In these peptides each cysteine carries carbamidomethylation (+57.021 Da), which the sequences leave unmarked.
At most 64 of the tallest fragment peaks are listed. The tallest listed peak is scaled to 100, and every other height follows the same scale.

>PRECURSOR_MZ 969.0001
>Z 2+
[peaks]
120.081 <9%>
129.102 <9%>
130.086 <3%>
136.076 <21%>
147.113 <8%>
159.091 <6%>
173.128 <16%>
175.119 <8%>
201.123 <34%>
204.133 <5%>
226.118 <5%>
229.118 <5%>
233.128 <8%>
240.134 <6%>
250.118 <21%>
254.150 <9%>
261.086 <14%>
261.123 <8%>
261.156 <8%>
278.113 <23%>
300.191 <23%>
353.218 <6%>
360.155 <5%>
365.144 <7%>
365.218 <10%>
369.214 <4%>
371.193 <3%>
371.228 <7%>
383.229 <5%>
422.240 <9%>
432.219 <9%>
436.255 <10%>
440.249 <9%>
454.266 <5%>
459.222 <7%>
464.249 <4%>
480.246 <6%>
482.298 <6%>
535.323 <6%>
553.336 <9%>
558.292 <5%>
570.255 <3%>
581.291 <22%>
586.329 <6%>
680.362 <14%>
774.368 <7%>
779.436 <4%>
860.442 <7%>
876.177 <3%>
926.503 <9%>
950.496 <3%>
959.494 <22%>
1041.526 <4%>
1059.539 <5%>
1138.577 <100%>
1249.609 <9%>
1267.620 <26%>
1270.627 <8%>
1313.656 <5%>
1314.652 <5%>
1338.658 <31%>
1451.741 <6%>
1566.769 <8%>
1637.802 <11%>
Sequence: SLVAS(fo)LAEPDFVVTDFAK (confidence 0.85)
Mods: formylation on S5; Elemental formula: C89H137N19O29; Calculated mass: 1935.9830 Da; Precursor error: +1.4 ppm; Bonds covered: 15 of 17; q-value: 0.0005; Protein: Ubiquitin-like modifier-activating enzyme 1 (UBA1, P22314); Position in protein: 305-322; Organism: Homo sapiens; Neutral mass: 1935.986 Da; Order not shown by the fragments: S1-L2, F16-A17
Assigned peaks: 147.113 = y1; 365.218 = y3; 480.246 = y4; 581.291 = y5; 680.362 = y6; 779.436 = y7; 926.503 = y8; 1041.526 = y9; 1138.577 = y10; 1267.620 = y11; 1338.658 = y12; 1451.741 = y13; 1566.769 = y14; 1637.802 = y15; 201.123 = b2; 300.191 = b3; 371.228 = b4; 129.102 = y1-H2O; 130.086 = y1-NH3; 1249.609 = y11-H2O; 353.218 = b4-H2O; 173.128 = a2; 229.118 = int. S(fo)L; 360.155 = int. PDF; 371.193 = int. AS(fo)LA; 459.222 = int. PDFV; 558.292 = int. PDFVV; 120.081 = immonium F

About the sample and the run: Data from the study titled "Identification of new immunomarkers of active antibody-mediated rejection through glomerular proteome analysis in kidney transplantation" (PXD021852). Biological source: Homo sapiens. Sample conditions: material: laser-microdissected glomeruli from FFPE kidney allograft biopsy. The protein sample was treated with trypsin for digestion. The spectra were recorded on Orbitrap Fusion Lumos.